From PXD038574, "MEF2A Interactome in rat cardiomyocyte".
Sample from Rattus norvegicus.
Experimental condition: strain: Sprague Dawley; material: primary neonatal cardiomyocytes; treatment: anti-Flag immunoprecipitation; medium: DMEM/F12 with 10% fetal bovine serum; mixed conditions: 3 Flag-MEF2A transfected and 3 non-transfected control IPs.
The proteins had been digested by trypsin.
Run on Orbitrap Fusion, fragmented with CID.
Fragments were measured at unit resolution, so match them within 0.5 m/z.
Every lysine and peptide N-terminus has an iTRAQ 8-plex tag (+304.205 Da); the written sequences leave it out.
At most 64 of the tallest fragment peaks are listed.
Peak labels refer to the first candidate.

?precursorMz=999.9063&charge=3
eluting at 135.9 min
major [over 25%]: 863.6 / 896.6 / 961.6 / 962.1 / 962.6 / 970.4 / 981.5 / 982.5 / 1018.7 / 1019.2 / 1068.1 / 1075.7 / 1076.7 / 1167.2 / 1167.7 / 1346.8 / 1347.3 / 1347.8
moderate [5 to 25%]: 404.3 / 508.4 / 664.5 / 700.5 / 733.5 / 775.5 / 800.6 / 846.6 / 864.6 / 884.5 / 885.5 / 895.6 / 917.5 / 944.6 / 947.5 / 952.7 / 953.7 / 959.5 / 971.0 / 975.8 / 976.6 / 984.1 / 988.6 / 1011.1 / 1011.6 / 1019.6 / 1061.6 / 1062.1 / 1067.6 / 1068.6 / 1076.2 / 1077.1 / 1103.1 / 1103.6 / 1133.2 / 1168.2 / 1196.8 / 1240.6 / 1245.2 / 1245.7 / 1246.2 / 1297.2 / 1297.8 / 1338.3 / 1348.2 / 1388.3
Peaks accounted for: 404.3 -> b1, 508.4 -> y2, 664.5 -> y4, 733.5 -> b4, 775.5 -> y5-NH3, 846.6 -> b5, 863.6 -> y6, 864.6 -> y6 13C, 895.6 -> b11-H2O^2, 944.6 -> b6-NH3, 961.6 -> b6, 962.1 -> b12^2, 976.6 -> y7, 1011.6 -> b13^2, 1018.7 -> b7, 1019.2 -> y14^2, 1068.1 -> b14^2, 1075.7 -> y8, 1103.6 -> b15^2, 1133.2 -> y16^2, 1167.7 -> b16^2, 1245.7 -> b18^2, 1297.8 -> y19^2
Plausible peptides:
* VISELN(+0.98)GKN(+0.98)IEDVIAQGVGK - 95%
Modified residues: deamidation on N6 and deamidation on N9
Molecular formula: C111[13C]21H225N32[15N]3O42
Theoretical neutral mass: 2996.7162 Da
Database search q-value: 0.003